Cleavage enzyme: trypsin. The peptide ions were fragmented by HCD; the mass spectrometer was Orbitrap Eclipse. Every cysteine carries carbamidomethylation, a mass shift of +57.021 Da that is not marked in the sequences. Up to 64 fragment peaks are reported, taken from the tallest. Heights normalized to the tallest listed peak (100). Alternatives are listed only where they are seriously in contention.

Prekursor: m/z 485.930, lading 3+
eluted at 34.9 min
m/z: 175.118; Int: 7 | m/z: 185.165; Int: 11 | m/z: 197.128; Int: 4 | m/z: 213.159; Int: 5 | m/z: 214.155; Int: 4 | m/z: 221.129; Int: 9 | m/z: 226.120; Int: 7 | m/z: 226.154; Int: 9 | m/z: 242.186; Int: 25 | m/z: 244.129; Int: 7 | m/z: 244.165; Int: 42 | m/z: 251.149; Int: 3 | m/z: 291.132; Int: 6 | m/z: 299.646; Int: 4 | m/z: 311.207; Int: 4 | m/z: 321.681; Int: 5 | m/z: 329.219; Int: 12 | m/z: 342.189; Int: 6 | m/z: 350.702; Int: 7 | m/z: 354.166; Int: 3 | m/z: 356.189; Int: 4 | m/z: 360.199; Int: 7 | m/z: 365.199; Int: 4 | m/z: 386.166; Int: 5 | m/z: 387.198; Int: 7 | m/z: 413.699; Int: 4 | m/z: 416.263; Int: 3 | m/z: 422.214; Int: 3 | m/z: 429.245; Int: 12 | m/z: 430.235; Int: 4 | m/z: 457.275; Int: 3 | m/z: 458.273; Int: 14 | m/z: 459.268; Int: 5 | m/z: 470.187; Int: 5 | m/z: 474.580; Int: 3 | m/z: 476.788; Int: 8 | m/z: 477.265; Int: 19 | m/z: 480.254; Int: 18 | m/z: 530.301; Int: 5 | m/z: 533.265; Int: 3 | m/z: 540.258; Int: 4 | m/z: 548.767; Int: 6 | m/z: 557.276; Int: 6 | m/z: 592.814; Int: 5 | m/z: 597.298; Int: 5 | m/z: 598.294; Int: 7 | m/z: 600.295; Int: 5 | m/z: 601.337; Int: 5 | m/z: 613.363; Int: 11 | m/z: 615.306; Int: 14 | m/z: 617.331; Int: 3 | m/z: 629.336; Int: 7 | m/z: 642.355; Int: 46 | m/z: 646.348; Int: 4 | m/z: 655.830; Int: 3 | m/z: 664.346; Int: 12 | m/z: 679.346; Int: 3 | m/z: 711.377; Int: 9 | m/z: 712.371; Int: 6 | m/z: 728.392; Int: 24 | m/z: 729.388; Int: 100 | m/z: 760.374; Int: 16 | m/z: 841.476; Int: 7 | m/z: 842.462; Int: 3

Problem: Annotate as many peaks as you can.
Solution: y2 = 244.165, b6 = 728.392, precursor-NH3+++ = 480.254, b5 = 615.306, y12++ = 664.346, y6 = 613.363, y2-H2O = 226.154, b2 = 244.129, y8 = 841.476, b2-H2O = 226.120, b10++ = 557.276, b10-NH3++ = 548.767, b5-H2O = 597.298, b4-NH3 = 470.187, int. DGVN = 386.166, b5-NH3++ = 299.646, b6-NH3++ = 356.189, b7-NH3++ = 413.699, y4 = 457.275, b7++ = 422.214, y12-NH3++ = 655.830

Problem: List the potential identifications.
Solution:
* KDENKIDGVNVPK, probability 99%